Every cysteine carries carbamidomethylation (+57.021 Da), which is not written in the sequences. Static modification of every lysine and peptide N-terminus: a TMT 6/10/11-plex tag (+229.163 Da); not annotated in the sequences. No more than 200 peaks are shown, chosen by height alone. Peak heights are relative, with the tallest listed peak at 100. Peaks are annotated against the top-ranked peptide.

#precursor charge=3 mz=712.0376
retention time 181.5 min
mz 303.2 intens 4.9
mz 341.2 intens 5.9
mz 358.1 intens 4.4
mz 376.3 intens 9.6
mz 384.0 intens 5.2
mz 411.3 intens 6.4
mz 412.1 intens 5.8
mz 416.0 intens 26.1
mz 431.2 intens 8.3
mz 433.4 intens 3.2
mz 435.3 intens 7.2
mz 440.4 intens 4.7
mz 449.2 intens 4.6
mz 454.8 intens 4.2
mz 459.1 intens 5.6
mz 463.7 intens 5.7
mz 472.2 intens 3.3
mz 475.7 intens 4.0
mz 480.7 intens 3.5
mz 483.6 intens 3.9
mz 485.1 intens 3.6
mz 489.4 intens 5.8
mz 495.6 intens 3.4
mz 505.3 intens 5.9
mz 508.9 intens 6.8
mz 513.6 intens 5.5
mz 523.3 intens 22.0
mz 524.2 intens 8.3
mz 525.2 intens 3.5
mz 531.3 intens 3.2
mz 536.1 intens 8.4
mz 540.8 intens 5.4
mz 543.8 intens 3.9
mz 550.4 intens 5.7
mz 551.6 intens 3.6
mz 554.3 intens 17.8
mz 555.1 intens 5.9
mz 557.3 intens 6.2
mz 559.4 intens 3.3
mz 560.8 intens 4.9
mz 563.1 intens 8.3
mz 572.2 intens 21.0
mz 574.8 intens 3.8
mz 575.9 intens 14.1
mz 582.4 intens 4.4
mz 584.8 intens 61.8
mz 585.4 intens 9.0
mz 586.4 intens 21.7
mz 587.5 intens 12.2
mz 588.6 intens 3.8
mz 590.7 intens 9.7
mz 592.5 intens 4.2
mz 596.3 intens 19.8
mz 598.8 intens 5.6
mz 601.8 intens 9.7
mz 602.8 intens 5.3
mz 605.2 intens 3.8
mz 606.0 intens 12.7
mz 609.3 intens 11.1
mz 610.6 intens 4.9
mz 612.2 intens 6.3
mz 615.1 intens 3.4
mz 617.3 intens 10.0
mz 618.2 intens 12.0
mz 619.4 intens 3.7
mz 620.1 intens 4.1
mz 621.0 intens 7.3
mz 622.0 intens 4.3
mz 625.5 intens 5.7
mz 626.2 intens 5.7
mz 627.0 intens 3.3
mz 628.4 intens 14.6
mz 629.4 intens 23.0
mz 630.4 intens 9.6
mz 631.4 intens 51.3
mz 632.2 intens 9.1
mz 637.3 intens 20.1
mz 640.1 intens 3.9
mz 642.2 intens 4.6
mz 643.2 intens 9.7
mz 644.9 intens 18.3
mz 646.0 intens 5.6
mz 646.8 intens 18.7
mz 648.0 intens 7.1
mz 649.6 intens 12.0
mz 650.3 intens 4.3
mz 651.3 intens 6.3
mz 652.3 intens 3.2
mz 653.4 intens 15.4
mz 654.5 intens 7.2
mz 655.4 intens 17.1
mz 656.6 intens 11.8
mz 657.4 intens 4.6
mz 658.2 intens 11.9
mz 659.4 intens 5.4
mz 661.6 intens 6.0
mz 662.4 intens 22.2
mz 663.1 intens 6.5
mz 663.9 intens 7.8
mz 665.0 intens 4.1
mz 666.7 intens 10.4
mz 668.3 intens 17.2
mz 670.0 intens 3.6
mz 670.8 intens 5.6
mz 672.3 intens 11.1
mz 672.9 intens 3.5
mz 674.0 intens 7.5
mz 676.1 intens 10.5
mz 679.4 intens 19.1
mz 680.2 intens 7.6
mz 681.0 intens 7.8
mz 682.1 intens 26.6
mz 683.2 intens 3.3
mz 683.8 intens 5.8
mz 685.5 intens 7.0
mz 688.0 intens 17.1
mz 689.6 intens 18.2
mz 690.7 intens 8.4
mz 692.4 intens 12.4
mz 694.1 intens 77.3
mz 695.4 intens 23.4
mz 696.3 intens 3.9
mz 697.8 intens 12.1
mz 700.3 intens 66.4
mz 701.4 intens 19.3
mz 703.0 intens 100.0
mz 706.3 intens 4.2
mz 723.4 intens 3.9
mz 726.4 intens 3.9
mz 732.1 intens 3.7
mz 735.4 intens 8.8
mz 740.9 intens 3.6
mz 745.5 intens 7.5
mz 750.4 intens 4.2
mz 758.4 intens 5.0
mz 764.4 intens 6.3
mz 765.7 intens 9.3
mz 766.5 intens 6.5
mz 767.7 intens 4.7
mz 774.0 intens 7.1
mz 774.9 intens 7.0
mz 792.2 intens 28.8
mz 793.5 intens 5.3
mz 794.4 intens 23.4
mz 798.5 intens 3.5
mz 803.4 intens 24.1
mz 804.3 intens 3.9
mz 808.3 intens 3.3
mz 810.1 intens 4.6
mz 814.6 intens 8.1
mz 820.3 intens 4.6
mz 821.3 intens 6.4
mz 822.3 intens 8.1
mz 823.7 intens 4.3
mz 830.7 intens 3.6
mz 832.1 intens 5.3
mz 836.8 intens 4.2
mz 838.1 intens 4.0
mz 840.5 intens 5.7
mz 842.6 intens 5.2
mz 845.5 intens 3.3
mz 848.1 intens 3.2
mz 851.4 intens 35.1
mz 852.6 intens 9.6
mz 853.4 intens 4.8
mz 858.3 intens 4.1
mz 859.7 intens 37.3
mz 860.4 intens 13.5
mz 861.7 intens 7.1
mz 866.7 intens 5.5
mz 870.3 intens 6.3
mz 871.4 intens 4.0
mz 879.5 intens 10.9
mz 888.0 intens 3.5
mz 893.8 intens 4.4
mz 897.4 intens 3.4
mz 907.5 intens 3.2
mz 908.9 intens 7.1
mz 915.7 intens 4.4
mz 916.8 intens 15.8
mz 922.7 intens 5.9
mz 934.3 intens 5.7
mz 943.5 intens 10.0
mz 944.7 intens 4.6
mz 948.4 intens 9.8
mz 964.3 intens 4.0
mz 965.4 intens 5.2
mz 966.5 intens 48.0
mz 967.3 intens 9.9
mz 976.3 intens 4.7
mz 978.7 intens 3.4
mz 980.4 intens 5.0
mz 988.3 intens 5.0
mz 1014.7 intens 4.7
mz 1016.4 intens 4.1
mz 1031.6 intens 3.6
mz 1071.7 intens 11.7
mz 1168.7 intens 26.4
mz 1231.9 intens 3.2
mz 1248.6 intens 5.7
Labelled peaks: 303.2 (y2+), 586.4 (y5+), 943.5 (y8+), 1071.7 (y10+), 1168.7 (y11+), 584.8 (y11++), 628.4 (y12++), 700.3 (y14++), 572.2 (b4+), 735.4 (b5+), 822.3 (b6+), 879.5 (b7+), 966.5 (b8+), 596.3 (b11++), 803.4 (b15++), 859.7 (b16++), 554.3 (b4-H2O+), 948.4 (b8-H2O+), 794.4 (b15-H2O++ or a6+), 555.1 (b4-H2O+ isotope), 944.7 (y8+ isotope), 967.3 (b8+ isotope)
Top candidate: AAAEYSGSPGADLEGLLQR
Reliability: 99%
Close rivals: n/a
Modifications: only the fixed ones; Formula: C89[13C]4H149N24[15N]O32; Theoretical neutral mass: 2133.0905 Da; Matched intensity: 23%; Cleavages seen: 11 of 18; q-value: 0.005; Protein match: 2-oxoglutarate and iron-dependent oxygenase domain containing 2 (Ogfod2, A0ABK0LFE4); Position in protein: 110-128; Species: Rattus norvegicus; Order not fixed by the main ion series: A1-E4, G10-A11, D12-E14, Q18-R19

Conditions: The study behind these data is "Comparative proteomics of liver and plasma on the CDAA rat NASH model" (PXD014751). Sample from Rattus norvegicus. The sample: strain: Han Wistar (RjHan:WI); time: 12 weeks on diet; diet: CDAA and CSAA animals mixed in one TMT plex. Peptides were produced with trypsin as the protease. The instrument was Orbitrap Fusion Lumos, and the fragmentation method was CID. The fragment scans are low resolution (about ±0.5 m/z).